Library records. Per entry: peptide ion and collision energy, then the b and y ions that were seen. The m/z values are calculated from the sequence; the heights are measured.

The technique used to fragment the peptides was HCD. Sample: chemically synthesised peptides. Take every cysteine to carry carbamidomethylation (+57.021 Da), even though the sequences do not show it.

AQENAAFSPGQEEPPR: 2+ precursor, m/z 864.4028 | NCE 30
175.119 <0.06> (y1)
200.103 <0.23> (b2)
272.172 <0.03> (y2)
329.146 <0.08> (b3)
369.224 <0.53> (y3)
443.188 <0.06> (b4)
455.225 <0.02> (y8(2+))
498.267 <0.10> (y4)
498.741 <0.01> (y9(2+))
514.226 <0.16> (b5)
585.263 <0.07> (b6)
627.310 <0.05> (y5)
732.331 <0.03> (b7)
755.368 <0.03> (y6)
812.390 <0.10> (y7)
819.363 <0.03> (b8)
909.442 <1.00> (y8)
996.474 <0.81> (y9)
1143.543 <0.70> (y10)
1214.580 <0.53> (y11)
1285.617 <0.17> (y12)
1399.660 <0.15> (y13)
1528.703 <0.09> (y14)

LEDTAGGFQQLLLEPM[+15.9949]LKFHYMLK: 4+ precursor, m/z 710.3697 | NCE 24
147.113 <0.09> (y1)
243.134 <1.00> (b2)
358.161 <0.21> (b3)
459.209 <0.09> (b4)
530.246 <0.22> (b5)
560.307 <0.05> (y13(3+))
640.688 <0.16> (y15(3+))
662.351 <0.44> (y10(2+))
691.360 <0.30> (y5)
726.873 <0.32> (y11(2+))
751.404 <0.15> (y18(3+))
770.411 <0.39> (y19(3+))
783.415 <0.62> (y12(2+))
791.357 <0.09> (b8)
794.090 <0.42> (y20(3+))
827.773 <0.19> (y21(3+))
838.428 <0.15> (y6)
839.957 <0.75> (y13(2+))
866.115 <0.53> (y22(3+))
896.499 <0.37> (y14(2+))
960.528 <0.29> (y15(2+))
1047.474 <0.22> (b10)
1160.558 <0.10> (b11)

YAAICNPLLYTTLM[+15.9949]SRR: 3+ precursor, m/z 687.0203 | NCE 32
175.119 <0.17> (y1)
235.108 <0.99> (b2)
306.145 <0.56> (b3)
419.229 <0.02> (b4)
522.269 <0.03> (y8(2+))
565.287 <0.01> (y4)
578.811 <0.03> (y9(2+))
635.353 <0.02> (y10(2+))
678.372 <0.08> (y5)
683.879 <0.43> (y11(2+))
740.901 <0.28> (y12(2+))
779.419 <0.01> (y6)
820.916 <1.00> (y13(2+))
877.458 <0.41> (y14(2+))
880.467 <0.03> (y7)
912.977 <0.66> (y15(2+))
948.495 <0.23> (y16(2+))
1043.530 <0.02> (y8)

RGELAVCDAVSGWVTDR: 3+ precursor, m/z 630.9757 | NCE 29
175.119 <0.13> (y1)
264.150 <0.01> (b5(2+))
290.146 <0.03> (y2)
313.685 <0.08> (b6(2+))
338.674 <0.03> (y5(2+))
343.172 <0.02> (b3)
391.194 <0.20> (y3)
393.700 <0.04> (b7(2+))
410.701 <0.02> (y7(2+))
451.213 <0.16> (b8(2+))
456.257 <0.05> (b4)
460.235 <0.01> (y8(2+))
486.732 <0.14> (b9(2+))
490.262 <0.28> (y4)
527.294 <0.29> (b5)
536.266 <0.02> (b10(2+))
579.782 <0.06> (b11(2+))
626.362 <0.55> (b6)
633.283 <0.01> (y11(2+))
676.341 <0.20> (y5)
701.333 <0.01> (b13(2+))
733.363 <0.44> (y6)
750.867 <0.01> (b14(2+))
786.393 <0.06> (b7)
820.395 <1.00> (y7)
901.420 <0.35> (b8)
919.463 <0.20> (y8)
972.457 <0.53> (b9)
990.500 <0.05> (y9)
1071.525 <0.10> (b10)
1105.527 <0.07> (y10)
1158.557 <0.02> (b11)
1215.579 <0.06> (b12)
1265.558 <0.02> (y11)
1401.658 <0.01> (b13)

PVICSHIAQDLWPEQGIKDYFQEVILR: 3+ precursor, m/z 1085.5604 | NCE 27
175.119 <0.27> (y1)
197.128 <0.24> (b2)
310.213 <0.11> (b3)
379.232 <0.21> (y6(2+))
470.243 <0.12> (b4)
655.859 <0.16> (y10(2+))
694.334 <0.15> (b6)
710.856 <0.08> (b12(2+))
740.912 <0.11> (y12(2+))
804.941 <0.21> (y13(2+))
807.418 <0.30> (b7)
878.455 <0.13> (b8)
916.443 <0.10> (b16(2+))
917.989 <1.00> (y15(2+))
1011.028 <0.19> (y16(2+))
1067.570 <0.36> (y17(2+))
1067.588 <0.36> (y8)
1121.541 <0.15> (b10)
1125.084 <0.10> (y18(2+))
1182.615 <0.16> (y9)
1224.632 <0.58> (y20(2+))
1234.625 <0.29> (b11)
1281.174 <0.18> (y21(2+))
1310.710 <0.18> (y10)
1393.219 <0.16> (y23(2+))
1420.704 <0.36> (b12)
1834.970 <0.11> (y15)

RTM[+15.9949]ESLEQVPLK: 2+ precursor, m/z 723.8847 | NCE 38
147.113 <0.53> (y1)
260.197 <0.27> (y2)
357.250 <1.00> (y3)
367.679 <0.02> (b6(2+))
405.191 <0.02> (b3)
432.200 <0.07> (b7(2+))
456.318 <0.06> (y4)
496.229 <0.03> (b8(2+))
534.234 <0.04> (b4)
621.266 <0.12> (b5)
645.834 <0.01> (y11(2+))
734.350 <0.23> (b6)
863.393 <0.36> (b7)
991.451 <0.38> (b8)
1090.520 <0.22> (b9)

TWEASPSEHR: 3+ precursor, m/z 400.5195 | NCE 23
175.119 <0.06> (y1)
264.630 <0.01> (y4(2+))
288.134 <0.71> (b2)
312.178 <0.18> (y2)
313.156 <0.82> (y5(2+))
356.672 <0.46> (y6(2+))
392.191 <0.29> (y7(2+))
417.177 <0.06> (b3)
441.220 <0.10> (y3)
456.712 <1.00> (y8(2+))
488.214 <0.03> (b4)
528.253 <0.22> (y4)
549.752 <0.20> (y9(2+))
575.246 <0.04> (b5)
625.305 <0.56> (y5)
712.337 <0.21> (y6)
783.374 <0.09> (y7)
912.417 <0.01> (y8)